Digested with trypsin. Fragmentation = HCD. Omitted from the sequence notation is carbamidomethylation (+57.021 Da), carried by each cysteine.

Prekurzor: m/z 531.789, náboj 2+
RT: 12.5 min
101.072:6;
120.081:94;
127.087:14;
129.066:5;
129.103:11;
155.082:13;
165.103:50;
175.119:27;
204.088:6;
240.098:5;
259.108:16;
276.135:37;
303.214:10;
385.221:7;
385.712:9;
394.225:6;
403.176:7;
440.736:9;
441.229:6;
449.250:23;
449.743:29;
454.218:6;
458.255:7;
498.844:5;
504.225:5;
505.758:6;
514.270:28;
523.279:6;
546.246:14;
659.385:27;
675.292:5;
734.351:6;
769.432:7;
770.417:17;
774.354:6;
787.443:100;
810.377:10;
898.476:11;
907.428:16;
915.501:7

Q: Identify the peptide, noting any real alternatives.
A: FQQENLKR (very strong)

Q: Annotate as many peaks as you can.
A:
787.443 → y6
120.081 → imm(F)
276.135 → b2
449.743 → y7-NH3++
175.119 → y1
659.385 → y5
449.250 → y7-H2O++
770.417 → y6-NH3
259.108 → b2-NH3
898.476 → y7-NH3
303.214 → y2
385.712 → y6-NH3++
385.221 → y6-H2O++
458.255 → y7++
915.501 → y7
769.432 → y6-H2O
394.225 → y6++
101.072 → imm(Q)
523.279 → p-NH3++